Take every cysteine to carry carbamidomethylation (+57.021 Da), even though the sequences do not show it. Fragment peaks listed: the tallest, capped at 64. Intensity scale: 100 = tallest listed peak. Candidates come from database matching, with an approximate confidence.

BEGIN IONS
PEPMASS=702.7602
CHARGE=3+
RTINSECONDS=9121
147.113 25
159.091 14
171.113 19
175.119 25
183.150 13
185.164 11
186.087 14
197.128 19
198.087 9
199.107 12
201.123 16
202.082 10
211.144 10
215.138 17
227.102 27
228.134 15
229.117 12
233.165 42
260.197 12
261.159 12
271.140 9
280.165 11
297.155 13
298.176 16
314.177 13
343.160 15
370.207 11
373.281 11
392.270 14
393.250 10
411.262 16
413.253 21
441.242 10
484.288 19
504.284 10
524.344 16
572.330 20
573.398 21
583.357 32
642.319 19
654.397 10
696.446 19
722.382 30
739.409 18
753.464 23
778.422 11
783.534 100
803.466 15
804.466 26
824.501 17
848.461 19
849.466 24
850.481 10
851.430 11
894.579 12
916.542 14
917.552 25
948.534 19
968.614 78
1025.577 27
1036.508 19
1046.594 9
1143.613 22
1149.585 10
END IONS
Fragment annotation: 147.113 y1 | 186.087 b2 | 202.082 internal-SGG | 228.134 internal-GGI | 260.197 y2 | 280.165 internal-PLS-H2O | 297.155 b3-NH3 | 298.176 internal-PLS | 373.281 y3 | 392.270 y7^2+ | 411.262 internal-PLSL | 413.253 b4 | 484.288 b5 | 504.284 b12-H2O^2+ | 524.344 internal-PLSLL | 573.398 y5 | 583.357 b6 | 696.446 b7 | 753.464 b8 | 783.534 y7 | 824.501 b9 | 968.614 y9 | 1025.577 b12
Proposed sequence: NAKVAVLGASGGIGQPLSLLLK
Posterior probability: 99%
Formula: C95H168N26O27 | Theoretical neutral mass: 2105.2572 Da | Precursor mass error: +0.7 ppm | Intensity explained: 45% | Bonds covered: 14 of 21 | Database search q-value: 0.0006 | Peptide ends: one end was not made by the enzyme | Residues whose order the peaks leave open: N1-A2, K3-V4, S10-G12, G14-Q15, P16-L17, S18-L19

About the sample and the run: Derived from Mus musculus. The sample: genotype: wild type. The proteins were cleaved with trypsin. These are HCD spectra acquired on Q Exactive Plus.